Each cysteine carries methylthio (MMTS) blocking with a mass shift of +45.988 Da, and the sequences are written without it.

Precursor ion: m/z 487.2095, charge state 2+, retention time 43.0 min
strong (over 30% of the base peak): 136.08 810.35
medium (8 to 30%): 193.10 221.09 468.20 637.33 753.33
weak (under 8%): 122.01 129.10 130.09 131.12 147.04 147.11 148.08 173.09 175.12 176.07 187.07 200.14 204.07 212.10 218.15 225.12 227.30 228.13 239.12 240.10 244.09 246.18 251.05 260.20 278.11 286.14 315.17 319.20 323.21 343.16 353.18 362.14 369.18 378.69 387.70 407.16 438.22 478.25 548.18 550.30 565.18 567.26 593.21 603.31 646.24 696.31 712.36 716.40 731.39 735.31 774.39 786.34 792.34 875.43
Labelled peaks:
129.10,y1-H2O
130.09,y1-NH3
136.08,imm Y
147.11,y1
173.09,TA internal
187.07,GE internal
193.10,a2
200.14,y2-H2O
218.15,y2
221.09,b2
244.09,GGE internal
251.05,CT internal
278.11,b3
286.14,GEV internal
319.20,y3
343.16,GGEV internal
407.16,b4
468.20,y4
567.26,y5
696.31,y6
735.31,y7-H2O
753.33,y7
792.34,y8-H2O
810.35,y8
Plausible peptides:
* YGGEVCTAK: 99%
Modifications: only the fixed ones
Molecular formula: C40H64N10O14S2
Error: -0.0 ppm
Explained intensity: 73%
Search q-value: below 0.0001
Organism: Arabidopsis thaliana
Order taken from the database: none

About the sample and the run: Sample origin: Arabidopsis thaliana. Recorded for this sample: strain: Col-0; material: seedlings, 7-day-old; extract: streptavidin pull-down of biotinylated proteins, on-bead trypsin digest. For digestion, trypsin was used. Instrument = Orbitrap Exploris 480; fragmentation = HCD.